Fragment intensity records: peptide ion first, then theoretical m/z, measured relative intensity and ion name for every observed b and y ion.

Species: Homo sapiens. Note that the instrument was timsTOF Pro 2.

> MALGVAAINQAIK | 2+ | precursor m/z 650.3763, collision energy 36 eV
331.234 [64.2] y3;
373.190 [79.1] b4;
472.259 [39.2] b5;
573.336 [54.7] y5;
686.420 [59.5] y6;
757.457 [45.3] y7;
828.494 [100.0] y8;
927.562 [24.3] y9;
984.584 [25.0] y10;
1097.668 [18.2] y11;
1168.705 [7.4] y12

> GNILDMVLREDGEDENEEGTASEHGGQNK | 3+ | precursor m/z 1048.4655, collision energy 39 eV
389.214 [32.3] y3;
446.236 [53.4] y4;
464.218 [100.0] y9^2+;
513.267 [34.6] b5;
514.741 [51.9] y10^2+;
543.252 [44.4] y11^2+;
793.838 [50.4] y15^2+;
944.383 [60.2] y18^2+;
1066.418 [75.9] y20^2+;
1373.578 [39.1] y25^2+

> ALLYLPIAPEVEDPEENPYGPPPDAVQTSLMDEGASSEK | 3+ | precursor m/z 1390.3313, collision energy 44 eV
450.219 [39.3] y4;
461.276 [34.5] b4;
574.360 [32.4] b5;
707.321 [7.6] y7;
784.497 [71.0] b7;
822.348 [33.1] y8;
855.534 [52.4] b8;
931.428 [50.3] y18^2+;
953.388 [35.9] y9;
979.954 [100.0] y19^2+;
1008.465 [53.1] y20^2+;
1138.523 [19.3] y22^2+;
1195.544 [68.9] y23^2+;
1254.552 [6.9] y12;
1552.716 [52.4] y15;
1657.730 [25.5] y31^2+

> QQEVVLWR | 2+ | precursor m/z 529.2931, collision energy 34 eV
361.198 [72.9] y2;
474.282 [53.4] y3;
573.351 [44.6] y4;
672.419 [100.0] y5;
801.462 [56.7] y6;
929.520 [21.6] y7

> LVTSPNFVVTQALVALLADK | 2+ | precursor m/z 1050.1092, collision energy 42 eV
333.177 [78.9] y3;
446.261 [76.7] y4;
612.335 [100.0] b6;
729.451 [48.9] y7;
759.404 [23.3] b7;
858.472 [65.6] b8;
913.572 [20.0] y9;
957.540 [61.1] b9;
1058.588 [71.1] b10;
1186.647 [31.1] b11;
1241.746 [40.0] y12;
1340.815 [11.1] y13

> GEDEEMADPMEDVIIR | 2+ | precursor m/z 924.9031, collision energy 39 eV
288.203 [23.9] y2;
302.098 [26.0] b3;
401.287 [26.0] y3;
431.141 [23.3] b4;
500.355 [21.6] y4;
560.183 [42.8] b5;
615.382 [16.0] y5;
691.224 [38.5] b6;
744.425 [46.9] y6;
762.261 [41.4] b7;
875.466 [16.6] y7;
877.288 [30.3] b8;
972.518 [100.0] y8;
974.341 [12.0] b9;
1087.545 [37.3] y9;
1105.381 [12.2] b10;
1158.582 [13.7] y10;
1289.623 [14.0] y11;
1349.451 [2.6] b12;
1418.665 [7.0] y12;
1561.603 [2.9] b14;
1674.687 [15.5] b15

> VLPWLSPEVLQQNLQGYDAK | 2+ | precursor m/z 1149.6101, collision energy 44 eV
496.292 [52.9] b4;
609.376 [100.0] b5;
696.408 [91.7] b6;
908.447 [14.1] y8;
1021.572 [57.7] b9;
1134.656 [12.9] b10;
1505.759 [40.0] y13;
1602.812 [29.4] y14

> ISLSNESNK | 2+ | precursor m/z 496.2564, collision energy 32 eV
348.188 [93.6] y3;
591.273 [85.5] y5;
678.305 [100.0] y6;
791.389 [90.3] y7;
878.421 [64.5] y8